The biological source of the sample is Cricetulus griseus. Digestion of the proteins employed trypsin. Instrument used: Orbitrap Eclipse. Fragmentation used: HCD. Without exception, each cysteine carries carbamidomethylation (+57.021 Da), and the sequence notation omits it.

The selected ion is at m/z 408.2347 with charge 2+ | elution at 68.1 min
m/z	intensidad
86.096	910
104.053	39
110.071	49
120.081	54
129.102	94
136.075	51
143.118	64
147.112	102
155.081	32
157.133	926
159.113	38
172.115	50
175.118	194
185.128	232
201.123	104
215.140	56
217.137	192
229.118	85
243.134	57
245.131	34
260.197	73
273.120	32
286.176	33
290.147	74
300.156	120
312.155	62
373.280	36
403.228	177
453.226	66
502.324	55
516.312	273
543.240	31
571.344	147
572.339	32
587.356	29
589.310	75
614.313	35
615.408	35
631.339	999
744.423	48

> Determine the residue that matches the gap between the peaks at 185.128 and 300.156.
Subtraction gives 115.028, which matches the residue mass of aspartate (D) (115.027).

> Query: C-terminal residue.
Arginine (R)

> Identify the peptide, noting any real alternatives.
ALDLLDR (98%)

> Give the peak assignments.
175.118 [y1+] | 290.147 [y2+] | 403.228 [y3+] | 516.312 [y4+] | 631.339 [y5+] | 744.423 [y6+] | 185.128 [b2+] | 300.156 [b3+] | 273.120 [y2-NH3+] | 614.313 [y5-NH3+] | 157.133 [a2+] | 201.123 [LD-CO internal] | 229.118 [LD internal] | 86.096 [immonium L/I]

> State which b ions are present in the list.
b2 and b3.

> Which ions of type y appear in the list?
y1, y2, y3, y4, y5 and y6.

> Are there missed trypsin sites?
None present.